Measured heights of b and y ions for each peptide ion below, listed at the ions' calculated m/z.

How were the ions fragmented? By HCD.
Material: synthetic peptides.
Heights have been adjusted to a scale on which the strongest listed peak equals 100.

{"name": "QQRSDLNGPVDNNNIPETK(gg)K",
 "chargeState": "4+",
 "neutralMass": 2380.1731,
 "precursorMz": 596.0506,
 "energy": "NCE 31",
 "data": [[147.113,5,"y1"],[358.701,18,"y5^2"],[389.251,3,"y2"],[421.709,2,"b7^2"],[450.220,5,"b8^2"],[490.298,9,"y3"],[498.746,4,"b9^2"],[548.281,5,"b10^2"],[605.794,4,"b11^2"],[615.284,4,"b5"],[619.341,4,"y4"],[662.816,5,"b12^2"],[716.394,100,"y5"],[719.837,13,"b13^2"],[728.369,5,"b6"],[776.859,11,"b14^2"],[842.411,6,"b7"],[899.433,6,"b8"],[1095.554,3,"b10"]]}

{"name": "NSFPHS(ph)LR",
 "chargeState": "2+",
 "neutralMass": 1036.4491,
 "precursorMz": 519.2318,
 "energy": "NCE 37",
 "data": [[175.119,100,"y1"],[202.082,77,"b2"],[288.203,79,"y2"],[296.634,34,"y4^2"],[345.160,76,"y5^2"],[349.151,33,"b3"],[418.694,10,"y6^2"],[455.201,13,"y3"],[592.260,11,"y4"],[689.313,28,"y5"]]}

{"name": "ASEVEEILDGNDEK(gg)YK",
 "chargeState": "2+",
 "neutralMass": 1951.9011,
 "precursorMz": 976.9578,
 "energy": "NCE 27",
 "data": [[147.113,5,"y1"],[159.076,3,"b2"],[288.119,23,"b3"],[310.176,14,"y2"],[387.187,16,"b4"],[516.230,14,"b5"],[552.314,11,"y3"],[598.283,1,"y9^2"],[645.273,39,"b6"],[654.825,1,"y10^2"],[681.357,10,"y4"],[719.346,2,"y11^2"],[758.357,30,"b7"],[783.868,4,"y12^2"],[796.384,8,"y5"],[833.402,6,"y13^2"],[871.441,10,"b8"],[910.427,9,"y6"],[941.439,1,"y15^2"],[967.448,59,"y7"],[986.468,6,"b9"],[1043.489,1,"b10"],[1082.475,84,"y8"],[1195.559,100,"y9"],[1308.643,36,"y10"],[1437.686,24,"y11"],[1566.728,22,"y12"],[1643.740,2,"b14"],[1665.797,3,"y13"]]}